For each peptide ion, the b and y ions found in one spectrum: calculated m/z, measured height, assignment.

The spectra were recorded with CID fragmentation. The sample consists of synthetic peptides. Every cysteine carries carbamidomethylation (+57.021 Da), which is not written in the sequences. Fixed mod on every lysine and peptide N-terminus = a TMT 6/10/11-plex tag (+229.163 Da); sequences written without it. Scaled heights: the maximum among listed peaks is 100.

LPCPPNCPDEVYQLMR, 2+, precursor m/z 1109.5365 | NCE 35
  (809.871 100) = y13++
  (938.476 41) = y7
  (1875.819 34) = y15
  (1618.735 25) = y13
  (1280.596 16) = b9
  (1150.556 12) = y9
  (343.254 11) = b1
  (600.338 10) = b3
  (1068.517 7) = b7
  (1521.682 6) = y12
  (1310.587 5) = y10
  (710.365 4) = y5
  (908.486 4) = b6
  (1409.639 4) = b10
  (761.345 3) = y12++
  (889.887 3) = y14++
  (1424.630 3) = y11
  (1508.708 3) = b11
  (1053.503 2) = y8
  (419.243 1) = y3
  (547.302 1) = y4
  (697.390 1) = b4
  (1671.771 1) = b12
  (1778.766 1) = y14
  (1799.829 1) = b13

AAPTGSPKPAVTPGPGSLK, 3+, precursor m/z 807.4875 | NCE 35
  (768.961 100) = b12++
  (884.540 80) = y7
  (787.488 73) = y6
  (1025.109 41) = y17++
  (584.858 37) = b8++
  (718.437 32) = b11++
  (985.588 29) = y8
  (668.903 22) = b10++
  (730.466 22) = y5
  (1252.746 22) = y11
  (1060.628 20) = y18++
  (372.244 17) = b2
  (376.276 17) = y1
  (845.998 17) = b14++
  (854.032 17) = y13++
  (714.398 15) = b6
  (926.059 15) = y15++
  (301.207 10) = b1
  (570.345 10) = b4
  (633.413 10) = y4
  (1023.093 10) = b18++
  (489.360 7) = y2
  (493.298 7) = y8++
  (626.877 7) = y11++
  (627.366 7) = b5
  (923.035 7) = b16++
  (1084.656 7) = y9
  (1536.915 7) = b12
  (394.247 5) = y6++
  (442.774 5) = y7++
  (576.392 5) = y3
  (897.548 5) = y14++
  (966.551 5) = b17++
  (976.583 5) = y16++
  (1168.709 5) = b8
  (1435.867 5) = b11
  (469.297 2) = b3
  (542.832 2) = y9++
  (811.451 2) = b7
  (894.525 2) = b15++
  (1155.693 2) = y10

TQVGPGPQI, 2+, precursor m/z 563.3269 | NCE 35
  (615.366 100) = b4
  (511.287 80) = y5
  (459.276 59) = b2
  (769.441 56) = b6
  (558.345 44) = b3
  (357.213 41) = y3
  (667.377 23) = y7
  (568.309 11) = y6
  (414.235 6) = y4
  (331.218 5) = b1
  (994.552 4) = b8
  (712.419 3) = b5
  (795.436 3) = y8
  (866.493 3) = b7
  (260.160 2) = y2

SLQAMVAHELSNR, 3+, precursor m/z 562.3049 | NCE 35
  (629.382 100) = b4
  (489.278 99) = y4
  (755.379 99) = y6
  (598.818 96) = b9++
  (618.321 87) = y5
  (760.422 76) = b5
  (534.297 73) = b8++
  (930.528 65) = b7
  (376.194 63) = y3
  (378.193 57) = y6++
  (826.417 55) = y7
  (413.712 48) = y7++
  (430.286 39) = b2
  (655.360 37) = b10++
  (859.491 35) = b6
  (463.246 24) = y8++
  (925.485 19) = y8
  (698.876 15) = b11++
  (175.119 11) = y1
  (528.766 11) = y9++
  (628.314 11) = y11++
  (684.856 7) = y12++
  (289.162 5) = y2
  (188.601 4) = y3++
  (317.202 3) = b1
  (558.345 3) = b3
  (245.143 2) = y4++
  (1056.526 2) = y9
  (1127.563 2) = y10

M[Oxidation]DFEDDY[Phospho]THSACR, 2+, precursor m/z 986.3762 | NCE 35
  (1089.382 100) = y8
  (883.370 73) = b5
  (1480.520 70) = y11
  (819.305 56) = b11++
  (974.355 40) = y7
  (998.397 33) = b6
  (1204.409 28) = y9
  (492.233 24) = b2
  (493.219 20) = y4
  (768.344 19) = b4
  (630.278 15) = y5
  (731.325 12) = y6
  (1595.547 11) = y12
  (639.301 10) = b3
  (377.206 9) = b1
  (406.187 9) = y3
  (899.320 8) = b12++
  (1479.534 8) = b9
  (1342.475 7) = b8
  (1241.427 5) = b7
  (1333.451 5) = y10
  (1797.634 5) = b12
  (335.150 3) = y2
  (740.764 3) = y11++
  (798.277 3) = y12++
  (545.195 2) = y8++
  (783.786 2) = b10++
  (1637.603 2) = b11
  (602.708 1) = y9++